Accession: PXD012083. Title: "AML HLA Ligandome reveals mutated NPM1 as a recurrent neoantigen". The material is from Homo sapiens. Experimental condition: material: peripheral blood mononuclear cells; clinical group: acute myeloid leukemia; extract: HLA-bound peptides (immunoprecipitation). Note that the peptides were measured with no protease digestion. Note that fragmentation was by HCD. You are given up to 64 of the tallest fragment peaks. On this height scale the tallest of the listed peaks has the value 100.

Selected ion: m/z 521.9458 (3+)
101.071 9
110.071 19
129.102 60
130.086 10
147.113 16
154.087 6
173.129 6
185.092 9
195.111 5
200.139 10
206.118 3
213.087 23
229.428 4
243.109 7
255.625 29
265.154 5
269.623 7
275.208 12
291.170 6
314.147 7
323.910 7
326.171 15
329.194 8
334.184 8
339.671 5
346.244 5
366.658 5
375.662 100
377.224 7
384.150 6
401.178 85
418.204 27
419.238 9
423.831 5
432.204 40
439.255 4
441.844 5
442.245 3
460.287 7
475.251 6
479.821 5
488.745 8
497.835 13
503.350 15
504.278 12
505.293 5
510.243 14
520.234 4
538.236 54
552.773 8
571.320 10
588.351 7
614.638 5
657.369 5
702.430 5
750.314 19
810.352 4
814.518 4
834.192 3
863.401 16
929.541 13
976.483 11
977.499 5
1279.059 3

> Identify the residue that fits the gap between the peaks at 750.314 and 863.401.
The gap amounts to 113.087; the matching residue is leucine or isoleucine (L/I) at residue mass 113.084.

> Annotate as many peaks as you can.
147.11 = y1 | 275.21 = y2 | 346.24 = y3 | 460.29 = y4 | 588.35 = y5 | 814.52 = y7 | 929.54 = y8 | 401.18 = b3 | 538.24 = b4 | 269.62 = b4++ | 750.31 = b6 | 375.66 = b6++ | 863.40 = b7 | 432.20 = b7++ | 976.48 = b8 | 488.75 = b8++ | 552.77 = b9++ | 129.10 = y1-H2O | 130.09 = y1-NH3 | 571.32 = y5-NH3 | 505.29 = y9-NH3++ | 384.15 = b3-NH3 | 366.66 = b6-H2O++ | 510.24 = a4 | 185.09 = internal PD-CO | 200.14 = internal AK | 213.09 = internal PD | 243.11 = internal QN | 314.15 = internal QNA | 326.17 = internal PDL | 439.26 = internal PDLI | 101.07 = Q immonium | 110.07 = H immonium

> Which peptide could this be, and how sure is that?
REDHPDLIQNAKK [0.99]

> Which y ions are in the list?
y1, y2, y3, y4, y5, y7 and y8.